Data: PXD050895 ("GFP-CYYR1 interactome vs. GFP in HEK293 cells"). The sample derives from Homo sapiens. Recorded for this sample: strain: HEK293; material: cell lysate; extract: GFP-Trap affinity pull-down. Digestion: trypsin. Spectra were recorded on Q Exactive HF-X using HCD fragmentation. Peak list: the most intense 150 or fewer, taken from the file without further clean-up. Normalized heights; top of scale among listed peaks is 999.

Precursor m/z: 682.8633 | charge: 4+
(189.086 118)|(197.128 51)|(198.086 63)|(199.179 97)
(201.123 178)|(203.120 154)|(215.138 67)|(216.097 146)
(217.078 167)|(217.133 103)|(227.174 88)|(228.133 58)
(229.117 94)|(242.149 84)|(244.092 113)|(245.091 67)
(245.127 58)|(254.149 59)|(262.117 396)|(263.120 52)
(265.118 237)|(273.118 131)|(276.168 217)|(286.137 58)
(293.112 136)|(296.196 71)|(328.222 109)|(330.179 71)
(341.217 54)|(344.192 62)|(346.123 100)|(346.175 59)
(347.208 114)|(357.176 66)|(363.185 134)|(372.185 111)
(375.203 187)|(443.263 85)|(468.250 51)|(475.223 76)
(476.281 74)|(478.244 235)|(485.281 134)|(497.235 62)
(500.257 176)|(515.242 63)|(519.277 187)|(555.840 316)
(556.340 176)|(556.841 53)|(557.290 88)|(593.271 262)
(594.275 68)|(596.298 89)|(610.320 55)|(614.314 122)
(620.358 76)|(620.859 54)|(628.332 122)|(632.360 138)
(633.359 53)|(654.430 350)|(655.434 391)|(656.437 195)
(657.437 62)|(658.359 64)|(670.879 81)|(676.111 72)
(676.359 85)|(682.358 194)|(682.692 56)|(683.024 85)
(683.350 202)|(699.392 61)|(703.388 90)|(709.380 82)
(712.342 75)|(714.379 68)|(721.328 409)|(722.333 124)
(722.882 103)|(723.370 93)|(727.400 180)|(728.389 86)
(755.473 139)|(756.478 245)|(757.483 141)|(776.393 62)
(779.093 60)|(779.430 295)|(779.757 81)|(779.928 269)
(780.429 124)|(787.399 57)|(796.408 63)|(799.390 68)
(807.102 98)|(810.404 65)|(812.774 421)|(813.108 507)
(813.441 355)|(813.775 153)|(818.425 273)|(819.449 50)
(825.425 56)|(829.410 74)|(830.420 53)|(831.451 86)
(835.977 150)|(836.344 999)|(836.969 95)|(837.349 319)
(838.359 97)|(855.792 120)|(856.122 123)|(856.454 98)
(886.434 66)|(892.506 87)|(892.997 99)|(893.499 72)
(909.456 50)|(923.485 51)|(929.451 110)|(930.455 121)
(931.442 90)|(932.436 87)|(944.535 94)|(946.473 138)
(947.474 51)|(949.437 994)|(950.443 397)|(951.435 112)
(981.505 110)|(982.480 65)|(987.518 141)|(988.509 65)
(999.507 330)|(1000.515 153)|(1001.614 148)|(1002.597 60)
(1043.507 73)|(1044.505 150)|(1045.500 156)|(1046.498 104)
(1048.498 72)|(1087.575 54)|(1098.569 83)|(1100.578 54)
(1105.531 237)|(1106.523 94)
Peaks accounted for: 443.26 (y4); 468.25 (y12(3+)); 201.12 (b2 +LS); 557.29 (b5 +LQD); 628.33 (b6 +A); 727.40 (b7 +V); 999.51 (b10 +SQG); 1098.57 (b11 +V); 296.20 (b3-H2O); 610.32 (b6-H2O); 709.38 (b7-H2O); 796.41 (b8-H2O); 981.51 (b10-H2O); 982.48 (b10-NH3); 1000.52 (b10 13C)
Top hit: LSLQDAVSQGVIDQDM(+15.99)ATRLKPAQK (confidence 90%)
PTMs: oxidation on M16
Error: +0.6 ppm
Matched intensity: 8%
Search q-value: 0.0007
From protein: Desmoplakin (DSP, P15924)
Protein positions: 2669-2693
Taxon: Homo sapiens
Neutral mass: 2727.424 Da
Order not fixed by the main ion series: L1-S2, L3-D5, S8-G10, I12-D13, Q14-K21, P22-K25
Another precursor seems to contribute: SEELNKDLNPFTPLVGIR/3 at m/z 681.37, with 346.12 (b3); 654.43 (y6); 755.47 (y7); 929.45 (b8)